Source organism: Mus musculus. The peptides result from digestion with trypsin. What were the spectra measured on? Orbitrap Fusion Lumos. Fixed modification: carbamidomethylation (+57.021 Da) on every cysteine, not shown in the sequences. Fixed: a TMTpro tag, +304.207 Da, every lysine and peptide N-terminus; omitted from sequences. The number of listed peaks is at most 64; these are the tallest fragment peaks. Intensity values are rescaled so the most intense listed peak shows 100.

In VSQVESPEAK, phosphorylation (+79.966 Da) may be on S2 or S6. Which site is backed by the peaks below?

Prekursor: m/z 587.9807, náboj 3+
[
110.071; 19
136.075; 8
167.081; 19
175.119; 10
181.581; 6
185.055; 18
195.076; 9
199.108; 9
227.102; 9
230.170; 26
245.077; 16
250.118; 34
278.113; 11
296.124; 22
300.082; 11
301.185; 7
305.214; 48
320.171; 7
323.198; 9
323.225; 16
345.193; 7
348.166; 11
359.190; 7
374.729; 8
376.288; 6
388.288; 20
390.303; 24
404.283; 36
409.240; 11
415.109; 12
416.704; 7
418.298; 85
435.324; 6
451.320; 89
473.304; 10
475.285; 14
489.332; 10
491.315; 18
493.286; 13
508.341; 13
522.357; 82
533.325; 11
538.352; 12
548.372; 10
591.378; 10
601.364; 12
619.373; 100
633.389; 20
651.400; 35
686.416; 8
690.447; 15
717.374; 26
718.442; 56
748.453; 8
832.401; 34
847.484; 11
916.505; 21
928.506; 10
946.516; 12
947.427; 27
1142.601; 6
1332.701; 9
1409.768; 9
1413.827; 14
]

The assignment to S6 agrees with b2 at 491.315, b3 at 619.373 and b4 at 718.442, while the assignment to S2 does not. With the modification at S6, the peptide reads VSQVES(+79.97)PEAK.

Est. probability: 99%
Assigned peaks: y1 at 451.320, y2 at 522.357, y3 at 651.400, y4 at 748.453, y4^2 at 374.729, b1 at 404.283, b2 at 491.315, b3 at 619.373, b4 at 718.442, b5 at 847.484, y3-18 at 633.389, y5-98^2 at 409.240, y6-98 at 946.516, b2-18 at 473.304, b3-18 at 601.364, b6-98 at 916.505, b8-98 at 1142.601, a1 at 376.288, a3 at 591.378, a4 at 690.447, int PE-28 at 199.108, int PE at 227.102, whole tag at 305.214